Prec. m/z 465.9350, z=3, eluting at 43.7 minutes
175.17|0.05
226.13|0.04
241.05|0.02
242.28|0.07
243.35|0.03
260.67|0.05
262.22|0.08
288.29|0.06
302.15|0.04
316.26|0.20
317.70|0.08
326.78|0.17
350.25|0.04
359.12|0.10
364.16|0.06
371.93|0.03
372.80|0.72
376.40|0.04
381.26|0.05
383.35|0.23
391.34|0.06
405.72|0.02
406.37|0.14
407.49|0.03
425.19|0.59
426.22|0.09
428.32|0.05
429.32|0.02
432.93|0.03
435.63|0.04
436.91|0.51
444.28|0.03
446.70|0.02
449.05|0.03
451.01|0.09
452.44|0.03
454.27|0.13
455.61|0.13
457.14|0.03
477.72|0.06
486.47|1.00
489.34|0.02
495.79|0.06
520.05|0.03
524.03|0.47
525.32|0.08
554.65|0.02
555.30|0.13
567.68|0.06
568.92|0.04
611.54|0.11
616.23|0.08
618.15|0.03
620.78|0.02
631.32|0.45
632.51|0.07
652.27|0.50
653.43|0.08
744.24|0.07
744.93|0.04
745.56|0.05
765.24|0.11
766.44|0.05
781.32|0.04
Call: (+304.21)-TPQIQVYSR
Probability correct: 99%
Modified residues: a TMTpro tag on the N-terminus
Precursor mass error: -0.8 ppm
Intensity explained: 72%
Bond coverage: 7 of 8
Protein's organism: Mus musculus
Observed mass: 1394.783 Da
Stretches of unproven order: P2-Q3
Fragment assignments: y1 175.17; y2 262.22; y3 425.19; y4 524.03; y5 652.27; y5++ 326.78; y6 765.24; y6++ 383.35; b1 406.37; b3 631.32; b3++ 316.26; b4++ 372.80; b5++ 436.91; b6++ 486.47; b8++ 611.54; b1 M+1 407.49; y3 M+1 426.22; b3 M+1 632.51; y5 M+1 653.43; y6 M+1 766.44

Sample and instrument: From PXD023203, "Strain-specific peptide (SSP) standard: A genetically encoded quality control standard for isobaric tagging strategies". Sample source (organism): Mus musculus. Sample conditions: material: liver; mixed channels: liver from 8 mouse strains (129S1/SvImJ, A/J, C57BL/6J, CAST/EiJ, NOD/ShiLtJ, NZO/HlLtJ, PWK/PhJ, WSB/EiJ). enzyme=trypsin. Spectra from Orbitrap Eclipse, fragmentation method CID. Expect fragment mass errors of up to 0.5 m/z.